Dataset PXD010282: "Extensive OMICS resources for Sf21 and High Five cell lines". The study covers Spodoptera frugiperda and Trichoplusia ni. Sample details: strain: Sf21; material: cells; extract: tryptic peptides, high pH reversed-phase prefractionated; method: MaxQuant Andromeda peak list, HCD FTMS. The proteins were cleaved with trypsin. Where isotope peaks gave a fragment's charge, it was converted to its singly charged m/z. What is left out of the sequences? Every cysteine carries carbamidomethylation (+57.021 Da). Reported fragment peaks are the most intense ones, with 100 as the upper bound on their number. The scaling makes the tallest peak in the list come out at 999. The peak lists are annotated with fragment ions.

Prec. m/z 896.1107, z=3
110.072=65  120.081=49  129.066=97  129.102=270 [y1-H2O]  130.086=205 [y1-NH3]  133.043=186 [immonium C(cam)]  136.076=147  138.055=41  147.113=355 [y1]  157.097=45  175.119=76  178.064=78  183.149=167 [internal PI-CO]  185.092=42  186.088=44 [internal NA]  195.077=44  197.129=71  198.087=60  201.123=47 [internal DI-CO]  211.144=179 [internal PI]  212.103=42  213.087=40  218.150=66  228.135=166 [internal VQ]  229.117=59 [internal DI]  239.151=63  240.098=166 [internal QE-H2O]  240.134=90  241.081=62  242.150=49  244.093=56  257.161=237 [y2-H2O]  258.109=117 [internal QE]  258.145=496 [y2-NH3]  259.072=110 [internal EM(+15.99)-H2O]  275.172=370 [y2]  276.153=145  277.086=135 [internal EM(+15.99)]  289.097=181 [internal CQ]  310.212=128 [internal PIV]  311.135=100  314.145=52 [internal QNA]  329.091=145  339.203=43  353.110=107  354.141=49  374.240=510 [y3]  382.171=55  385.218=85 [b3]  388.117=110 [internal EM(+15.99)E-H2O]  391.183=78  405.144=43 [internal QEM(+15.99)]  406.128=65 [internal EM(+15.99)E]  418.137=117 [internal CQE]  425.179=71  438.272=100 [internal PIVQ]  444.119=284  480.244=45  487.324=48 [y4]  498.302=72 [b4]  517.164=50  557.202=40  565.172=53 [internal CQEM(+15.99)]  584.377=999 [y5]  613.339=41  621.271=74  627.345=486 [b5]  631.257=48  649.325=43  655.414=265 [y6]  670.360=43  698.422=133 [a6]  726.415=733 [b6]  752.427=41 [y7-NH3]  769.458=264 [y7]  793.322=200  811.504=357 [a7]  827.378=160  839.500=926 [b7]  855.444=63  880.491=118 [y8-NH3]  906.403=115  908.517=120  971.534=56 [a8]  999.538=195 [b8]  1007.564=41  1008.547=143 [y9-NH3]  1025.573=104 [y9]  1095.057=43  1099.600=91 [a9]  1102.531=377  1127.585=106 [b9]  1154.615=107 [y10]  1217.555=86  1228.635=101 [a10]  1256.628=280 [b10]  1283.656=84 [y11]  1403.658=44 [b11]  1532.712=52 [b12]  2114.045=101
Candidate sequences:
* LRDIEVICQEM(+15.99)EEQQNAPIVQK - near certain, 99%
PTMs: oxidation on M11; Molecular formula: C112H188N32O40S2; Calculated monoisotopic mass: 2685.3102 Da; Error: +0.0 ppm; Bond coverage: 18 of 21; Precursor neutral mass: 2685.310 Da; Stretches of unproven order: L1-D3